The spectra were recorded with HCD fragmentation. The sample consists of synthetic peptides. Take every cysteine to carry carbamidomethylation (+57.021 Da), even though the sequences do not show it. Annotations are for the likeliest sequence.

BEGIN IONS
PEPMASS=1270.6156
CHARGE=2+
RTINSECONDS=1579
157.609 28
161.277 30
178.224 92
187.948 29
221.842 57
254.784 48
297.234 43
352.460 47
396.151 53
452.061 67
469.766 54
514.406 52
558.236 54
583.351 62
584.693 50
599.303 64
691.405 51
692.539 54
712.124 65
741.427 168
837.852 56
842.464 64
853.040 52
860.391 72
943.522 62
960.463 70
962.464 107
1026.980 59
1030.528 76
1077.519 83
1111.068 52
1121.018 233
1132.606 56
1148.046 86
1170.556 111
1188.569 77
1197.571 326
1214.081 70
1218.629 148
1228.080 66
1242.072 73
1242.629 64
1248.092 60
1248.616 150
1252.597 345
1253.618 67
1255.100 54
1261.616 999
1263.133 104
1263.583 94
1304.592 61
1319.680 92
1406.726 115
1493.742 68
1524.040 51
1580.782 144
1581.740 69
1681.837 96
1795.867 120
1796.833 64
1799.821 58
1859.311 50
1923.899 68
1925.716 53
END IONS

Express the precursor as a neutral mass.
By the relation M = (m/z − 1.00728) × 2, M is 2539.217 Da.

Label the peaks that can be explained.
583.351 (y5+); 741.427 (y7+); 842.464 (y8+); 943.522 (y9+); 1218.629 (y12+); 1319.680 (y13+); 1406.726 (y14+); 1493.742 (y15+); 1580.782 (y16+); 1681.837 (y17+); 1795.867 (y18+); 1923.899 (y20+); 962.464 (y20++); 1026.980 (y21++); 1077.519 (y22++); 1121.018 (y23++); 1170.556 (y24++); 1214.081 (y25++); 960.463 (b10+); 1799.821 (b19+); 1148.046 (b24++); 1197.571 (b25++); 599.303 (b6-H2O+); 1304.592 (b14-H2O+); 1188.569 (b25-H2O++); 1261.616 (precursor-H2O++)

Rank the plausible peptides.
ISVSTEGANTSSSTSTSTTGTSHLVK
Match confidence: 0.99

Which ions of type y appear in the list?
y5, y7, y8, y9, y12, y13, y14, y15, y16, y17, y18, y20, y21, y22, y23, y24 and y25.